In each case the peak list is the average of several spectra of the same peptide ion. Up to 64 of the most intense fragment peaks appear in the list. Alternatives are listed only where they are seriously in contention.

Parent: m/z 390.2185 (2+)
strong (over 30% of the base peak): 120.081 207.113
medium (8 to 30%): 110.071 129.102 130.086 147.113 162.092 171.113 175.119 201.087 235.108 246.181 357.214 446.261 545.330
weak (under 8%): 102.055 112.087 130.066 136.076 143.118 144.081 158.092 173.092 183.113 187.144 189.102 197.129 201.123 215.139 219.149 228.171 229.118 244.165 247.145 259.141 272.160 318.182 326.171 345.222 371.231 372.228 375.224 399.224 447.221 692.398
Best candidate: SFVAEVK 0.99
Mods: none; Explained intensity: 82%; Cleavages seen: 6 of 6; Source protein: Ketol-acid reductoisomerase (NADP(+)) (ilvC, P05793); Position in protein: 209-215; Taxon: Escherichia coli; Residues whose order the peaks leave open: none
Assigned peaks:
mz,ion
207.113,a2
120.081,F immonium
246.181,y2
147.113,y1
446.261,y4
545.330,y5
171.113,internal VA
129.102,y1-H2O
235.108,b2
201.087,internal AE
357.214,y3-H2O
130.086,y1-NH3
219.149,internal FV-CO
143.118,internal VA-CO
375.224,y3
201.123,internal EV-CO
228.171,y2-H2O
173.092,internal AE-CO
102.055,E immonium
247.145,internal FV
399.224,internal VAEV
229.118,internal EV
318.182,internal FVA
692.398,y6
447.221,internal FVAE

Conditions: Species: Escherichia coli. Fragment ions were generated by HCD.